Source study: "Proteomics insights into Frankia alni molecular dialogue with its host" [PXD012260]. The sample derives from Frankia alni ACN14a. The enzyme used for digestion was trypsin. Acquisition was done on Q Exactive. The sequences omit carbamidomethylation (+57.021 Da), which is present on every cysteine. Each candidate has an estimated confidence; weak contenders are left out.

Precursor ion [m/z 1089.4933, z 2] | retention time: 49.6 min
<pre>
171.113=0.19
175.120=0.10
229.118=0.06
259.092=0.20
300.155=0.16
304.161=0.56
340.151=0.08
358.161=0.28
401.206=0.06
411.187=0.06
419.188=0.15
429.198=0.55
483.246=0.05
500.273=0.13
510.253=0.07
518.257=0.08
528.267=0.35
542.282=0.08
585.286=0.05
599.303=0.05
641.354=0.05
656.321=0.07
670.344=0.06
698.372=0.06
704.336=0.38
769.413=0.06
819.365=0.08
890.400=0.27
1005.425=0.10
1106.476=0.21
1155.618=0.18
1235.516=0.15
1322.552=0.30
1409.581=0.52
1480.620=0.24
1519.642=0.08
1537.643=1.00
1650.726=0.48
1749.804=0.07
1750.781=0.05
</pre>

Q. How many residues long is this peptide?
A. The peptide is 20 residues long.

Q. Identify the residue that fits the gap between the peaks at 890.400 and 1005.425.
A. The gap equals 115.025 and corresponds to aspartate (D), which has a residue mass of 115.027.

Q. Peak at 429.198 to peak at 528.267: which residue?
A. The separation is 99.069, consistent with valine (V) at residue mass 99.068.

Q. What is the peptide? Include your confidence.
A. AVEEVIGASSETDADWVDER, high

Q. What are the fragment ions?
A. {"b2": 171.11, "y1": 175.12, "int(VE)": 229.12, "int(EE)": 259.09, "b3": 300.16, "y2": 304.16, "int(VEE-H2O)": 340.15, "int(VEE)": 358.16, "a4": 401.21, "b4-H2O": 411.19, "y3": 419.19, "b4": 429.20, "a5": 500.27, "b5-H2O": 510.25, "y4": 518.26, "b5": 528.27, "b6": 641.35, "b7": 698.37, "y5": 704.34, "b8": 769.41, "y6": 819.37, "y7": 890.40, "y8": 1005.43, "y9": 1106.48, "y10": 1235.52, "y11": 1322.55, "y12": 1409.58, "y13": 1480.62, "y14-H2O": 1519.64, "y14": 1537.64, "y15": 1650.73, "y16": 1749.80}

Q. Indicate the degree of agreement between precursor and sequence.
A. Error -1.8 ppm vs. calculated m/z 1089.4953.

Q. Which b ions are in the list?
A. b2, b3, b4, b5, b6, b7 and b8.

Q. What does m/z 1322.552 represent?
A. What appears at m/z 1322.552 is y11, namely the last 11 residues (SETDADWVDER), charge 1+.

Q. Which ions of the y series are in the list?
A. y1, y2, y3, y4, y5, y6, y7, y8, y9, y10, y11, y12, y13, y14, y15 and y16.